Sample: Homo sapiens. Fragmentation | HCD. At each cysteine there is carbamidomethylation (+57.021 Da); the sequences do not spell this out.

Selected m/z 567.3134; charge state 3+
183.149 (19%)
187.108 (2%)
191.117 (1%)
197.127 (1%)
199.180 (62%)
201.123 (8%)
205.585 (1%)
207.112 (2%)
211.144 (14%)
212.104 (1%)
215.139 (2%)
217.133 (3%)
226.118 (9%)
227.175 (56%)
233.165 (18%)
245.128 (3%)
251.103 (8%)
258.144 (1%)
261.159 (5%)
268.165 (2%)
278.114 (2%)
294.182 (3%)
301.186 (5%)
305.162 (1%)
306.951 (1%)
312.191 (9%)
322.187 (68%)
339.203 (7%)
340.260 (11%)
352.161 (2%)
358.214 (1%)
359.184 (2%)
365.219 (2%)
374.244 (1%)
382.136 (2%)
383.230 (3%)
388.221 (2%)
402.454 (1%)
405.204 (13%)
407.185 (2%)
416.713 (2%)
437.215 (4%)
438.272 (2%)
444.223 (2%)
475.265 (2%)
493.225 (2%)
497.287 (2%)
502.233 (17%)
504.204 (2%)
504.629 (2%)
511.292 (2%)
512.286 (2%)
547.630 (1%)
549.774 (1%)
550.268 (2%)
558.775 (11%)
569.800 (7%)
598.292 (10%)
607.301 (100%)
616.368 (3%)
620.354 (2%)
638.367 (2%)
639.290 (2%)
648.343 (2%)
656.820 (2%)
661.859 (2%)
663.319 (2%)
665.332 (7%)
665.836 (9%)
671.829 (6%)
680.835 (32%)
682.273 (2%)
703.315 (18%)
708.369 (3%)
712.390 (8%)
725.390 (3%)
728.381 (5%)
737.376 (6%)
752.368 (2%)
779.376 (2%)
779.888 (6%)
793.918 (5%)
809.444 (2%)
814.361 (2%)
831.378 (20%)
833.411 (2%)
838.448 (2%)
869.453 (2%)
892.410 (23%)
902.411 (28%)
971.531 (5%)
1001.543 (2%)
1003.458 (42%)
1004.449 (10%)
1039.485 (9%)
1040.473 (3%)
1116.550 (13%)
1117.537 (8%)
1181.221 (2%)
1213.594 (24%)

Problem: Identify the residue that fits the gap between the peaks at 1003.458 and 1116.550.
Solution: Gap 113.092: leucine or isoleucine (L/I), residue mass 113.084.

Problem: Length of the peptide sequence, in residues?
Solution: Number of residues: 14.

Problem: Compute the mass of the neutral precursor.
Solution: Neutral mass = 3 × (m/z − 1.00728) = 1698.918 Da.

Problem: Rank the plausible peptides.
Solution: LLLFPLTAQHEN[Deamidated]FR
Probability correct: 99%

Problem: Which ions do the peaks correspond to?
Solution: 183.149 is int. PL-CO, 197.127 is int. LT-H2O, 199.180 is a2+, 211.144 is int. PL, 215.139 is int. LT, 217.133 is int. FP-CO, 227.175 is b2+, 233.165 is int. LF-CO, 245.128 is int. FP, 261.159 is int. LF, 294.182 is int. PLT-H2O, 305.162 is y2-NH3+, 312.191 is int. PLT, 322.187 is y2+, 340.260 is b3+, 352.161 is y5++, 358.214 is int. LFP, 374.244 is int. LLF, 382.136 is int. HEN[Deamidated], 383.230 is int. PLTA, 407.185 is y6-H2O++, 437.215 is y3+, 493.225 is y8-H2O++, 502.233 is y8++, 549.774 is y9-H2O++, 558.775 is y9++, 598.292 is y10-H2O++, 607.301 is y10++, 648.343 is int. PLTAQH, 671.829 is y11-H2O++, 680.835 is y11++, 703.315 is y5+, 737.376 is y12++, 793.918 is y13++, 831.378 is y6+, 902.411 is y7+, 1003.458 is y8+, 1116.550 is y9+, 1213.594 is y10+

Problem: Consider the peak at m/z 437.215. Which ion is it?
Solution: m/z 437.215 corresponds to y3+, i.e. the last 3 residues (NFR), charge 1+.

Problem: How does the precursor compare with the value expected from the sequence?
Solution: With a calculated m/z of 567.3104, the error comes to +5.3 ppm.

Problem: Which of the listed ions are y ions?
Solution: y2, y3, y5, y6, y7, y8, y9, y10, y11, y12 and y13.